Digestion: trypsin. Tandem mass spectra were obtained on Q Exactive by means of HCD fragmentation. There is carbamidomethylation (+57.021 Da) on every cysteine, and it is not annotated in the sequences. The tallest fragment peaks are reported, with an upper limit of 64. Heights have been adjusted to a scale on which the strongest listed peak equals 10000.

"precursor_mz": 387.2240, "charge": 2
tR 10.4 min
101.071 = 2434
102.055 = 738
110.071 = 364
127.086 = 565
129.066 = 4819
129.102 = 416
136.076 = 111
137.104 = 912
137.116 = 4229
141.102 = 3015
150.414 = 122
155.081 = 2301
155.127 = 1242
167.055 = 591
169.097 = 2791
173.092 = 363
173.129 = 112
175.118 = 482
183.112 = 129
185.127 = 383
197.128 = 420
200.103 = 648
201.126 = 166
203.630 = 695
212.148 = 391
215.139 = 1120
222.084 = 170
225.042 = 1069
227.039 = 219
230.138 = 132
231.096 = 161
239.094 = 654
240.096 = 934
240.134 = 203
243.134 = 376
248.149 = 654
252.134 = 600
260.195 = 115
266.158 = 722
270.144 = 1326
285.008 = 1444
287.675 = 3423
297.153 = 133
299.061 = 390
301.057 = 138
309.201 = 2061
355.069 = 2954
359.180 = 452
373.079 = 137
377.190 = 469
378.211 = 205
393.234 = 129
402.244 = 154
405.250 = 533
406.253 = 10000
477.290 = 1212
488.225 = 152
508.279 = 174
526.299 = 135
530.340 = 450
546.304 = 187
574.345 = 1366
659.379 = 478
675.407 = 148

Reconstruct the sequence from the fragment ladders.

For the precursor at m/z 387.2240 in charge state 2+, the neutral mass is 772.433 Da.

y series | from C-terminus | start H2O + H+ (19.018):
y1 155.127: +136.109 = K(+8.01)
y2 212.148: +57.021 = G
y3 309.201: +97.053 = P
y4 406.253: +97.052 = P
y5 477.290: +71.037 = A
y6 574.345: +97.055 = P
Gap between the last y ion and the whole peptide (MH+): 199.10 = perhaps A + Q (order unknown)

b ions: N-terminus first, starting mass one proton (1.007):
b ion 129.066: +128.059 = perhaps Q, or A + G (order unknown)
b ion 200.103: +71.037 = A
b ion 297.153: +97.050 = P

Combined: [128.059]APAPPGK[Label:13C(6)15N(2)]. These steps give only the mass of each gap.

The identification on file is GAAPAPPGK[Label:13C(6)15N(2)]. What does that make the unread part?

128.059 = GA (calculated 128.059)
The whole peptide comes to 772.432 Da, against 772.433 measured.

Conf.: 0.99
Peak assignments:
a2+ 101.071
internal-PG-CO 127.086
b2+ 129.066
y1-H2O+ 137.116
internal-AP-CO 141.102
internal-PG 155.081
y1+ 155.127
internal-AP 169.097
b3+ 200.103
y4++ 203.630
y2+ 212.148
internal-AAP 240.134
internal-PPG 252.134
y6++ 287.675
b4+ 297.153
y3+ 309.201
y4+ 406.253
y5+ 477.290
y6+ 574.345